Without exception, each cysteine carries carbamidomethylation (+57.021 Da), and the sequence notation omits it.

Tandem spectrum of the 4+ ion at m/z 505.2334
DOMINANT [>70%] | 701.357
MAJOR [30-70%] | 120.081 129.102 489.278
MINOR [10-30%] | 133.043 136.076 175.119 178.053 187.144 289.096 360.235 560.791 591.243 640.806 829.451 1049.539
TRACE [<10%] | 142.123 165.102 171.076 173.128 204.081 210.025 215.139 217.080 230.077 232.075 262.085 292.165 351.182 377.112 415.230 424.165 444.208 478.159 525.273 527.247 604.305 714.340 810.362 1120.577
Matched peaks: y6 at 701.357; F immonium at 120.081; y4 at 489.278; y1 at 175.119; Y immonium at 136.076; a2 at 187.144; y10 2+ at 560.791; y11 2+ at 640.806; y3 at 360.235; y7 at 829.451; C(cam) immonium at 133.043; y9 at 1049.539; int(CAG) at 289.096; b5 at 591.243; y12 2+ at 714.340; y9 2+ at 525.273; y6 2+ at 351.182; y5 at 604.305; b2 at 215.139; b4 at 444.208; b5-CH4SO at 527.247; int(TDNM[Oxidation]) at 478.159; y10 at 1120.577; int(NM[Oxidation]) at 262.085; y7 2+ at 415.230; int(YK) at 292.165; int(CA-CO) at 204.081; int(TD) at 217.080; int(DNM[Oxidation]) at 377.112; int(CA) at 232.075; int(DN) at 230.077
Peptide: ITDNM[Oxidation]FCAGYKPDEGKR
Certainty: 0.99
Other contenders: none close
Mods: oxidation on M5
Molecular formula: C85H132N24O29S2
Explained intensity: 78%
Protein's organism: Homo sapiens
Observed mass: 2016.904 Da
Residues whose order the peaks leave open: I1-T2, D3-N4, G9-Y10, G15-K16

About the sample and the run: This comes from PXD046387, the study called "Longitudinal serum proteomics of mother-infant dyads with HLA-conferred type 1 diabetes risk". The analysed material came from Homo sapiens. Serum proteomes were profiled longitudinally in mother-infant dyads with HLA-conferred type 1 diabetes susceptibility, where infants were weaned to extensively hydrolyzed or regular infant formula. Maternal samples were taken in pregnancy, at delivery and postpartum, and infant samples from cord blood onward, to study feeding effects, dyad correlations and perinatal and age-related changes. Sample details: material: serum; clinical group: HLA-conferred type 1 diabetes risk. Protease used: trypsin. MS instrument: Q Exactive HF | fragmentation: HCD.